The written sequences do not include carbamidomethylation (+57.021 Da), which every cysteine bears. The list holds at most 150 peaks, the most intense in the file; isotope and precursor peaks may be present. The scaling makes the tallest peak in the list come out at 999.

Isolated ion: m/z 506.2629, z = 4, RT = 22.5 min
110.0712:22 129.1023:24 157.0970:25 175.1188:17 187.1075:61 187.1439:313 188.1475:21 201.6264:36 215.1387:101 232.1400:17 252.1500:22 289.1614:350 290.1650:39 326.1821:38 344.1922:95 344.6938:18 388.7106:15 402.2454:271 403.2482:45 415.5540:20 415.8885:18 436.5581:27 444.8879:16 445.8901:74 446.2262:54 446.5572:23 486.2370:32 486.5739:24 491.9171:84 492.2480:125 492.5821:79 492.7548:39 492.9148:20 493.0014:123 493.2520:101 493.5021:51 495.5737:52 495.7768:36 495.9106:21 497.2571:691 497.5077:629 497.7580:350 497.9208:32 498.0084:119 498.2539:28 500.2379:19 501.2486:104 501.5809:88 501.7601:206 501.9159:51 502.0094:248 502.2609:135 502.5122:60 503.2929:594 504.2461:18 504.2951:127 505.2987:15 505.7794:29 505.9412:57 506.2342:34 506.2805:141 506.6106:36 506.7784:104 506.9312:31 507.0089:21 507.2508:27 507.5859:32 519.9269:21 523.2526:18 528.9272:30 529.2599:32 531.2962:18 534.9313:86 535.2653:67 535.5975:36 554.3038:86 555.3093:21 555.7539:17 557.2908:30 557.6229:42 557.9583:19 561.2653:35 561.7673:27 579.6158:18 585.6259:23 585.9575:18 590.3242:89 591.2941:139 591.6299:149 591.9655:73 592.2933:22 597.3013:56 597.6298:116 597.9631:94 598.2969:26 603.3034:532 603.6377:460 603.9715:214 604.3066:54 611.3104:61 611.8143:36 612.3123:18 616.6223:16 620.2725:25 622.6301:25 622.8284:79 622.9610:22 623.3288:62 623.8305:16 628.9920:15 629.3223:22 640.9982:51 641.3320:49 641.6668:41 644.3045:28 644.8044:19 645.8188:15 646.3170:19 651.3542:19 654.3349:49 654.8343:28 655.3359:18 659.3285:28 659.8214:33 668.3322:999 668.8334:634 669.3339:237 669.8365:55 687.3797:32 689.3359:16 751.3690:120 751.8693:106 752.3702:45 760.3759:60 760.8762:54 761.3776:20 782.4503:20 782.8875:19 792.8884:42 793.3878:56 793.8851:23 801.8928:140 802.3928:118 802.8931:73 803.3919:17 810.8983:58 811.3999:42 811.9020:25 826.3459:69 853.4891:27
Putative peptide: TLSRPGAVAHACNPSTLGGR [high]
Elemental formula: C83H140N30O27S
Error: +0.0 ppm
Explained intensity: 57%
Neutral mass: 2021.022 Da
Fragment assignments:
* 175.12 = y1
* 232.14 = y2
* 289.16 = y3
* 402.25 = y4
* 201.63 = y4^2
* 503.29 = y5
* 252.15 = y5^2
* 590.32 = y6
* 687.38 = y7
* 344.19 = y7^2
* 782.89 = y16^2
* 603.30 = y18^3
* 641.00 = y19^3
* 215.14 = b2
* 782.45 = b8
* 853.49 = b9
* 495.78 = b10^2
* 531.30 = b11^2
* 611.31 = b12^2
* 668.33 = b13^2
* 445.89 = b13^3
* 760.38 = b15^2
* 810.90 = b16^2
* 659.33 = b13-18^2
* 659.82 = b13-17^2
* 751.37 = b15-18^2
* 801.89 = b16-18^2
* 187.14 = a2
* 501.76 = precursor-18^4
* 502.01 = precursor-17^4
* 110.07 = immonium H
* 188.15 = a2 iso1
* 290.17 = y3 iso1
* 344.69 = y7^2 iso1
* 403.25 = y4 iso1
* 446.23 = b13^3 iso1
* 446.56 = b13^3 iso2
* 502.26 = precursor-17^4 iso1
* 502.51 = precursor-17^4 iso2
* 504.30 = y5 iso1
* 505.30 = y5 iso2
* 603.64 = y18^3 iso1
* 603.97 = y18^3 iso2
* 604.31 = y18^3 iso3
* 611.81 = b12^2 iso1
* 612.31 = b12^2 iso2
* 641.33 = y19^3 iso1
* 641.67 = y19^3 iso2
* 668.83 = b13^2 iso1
* 669.33 = b13^2 iso2
* 669.84 = b13^2 iso3
* 751.87 = b15-18^2 iso1
* 752.37 = b15-18^2 iso2
* 760.88 = b15^2 iso1
* 761.38 = b15^2 iso2
* 802.39 = b16-18^2 iso1
* 802.89 = b16-18^2 iso2
* 803.39 = b16-18^2 iso3
* 811.40 = b16^2 iso1
* 811.90 = b16^2 iso2

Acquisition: Sample conditions: run type: standard. Peptide fragmentation: HCD. The peptides are synthetic standards.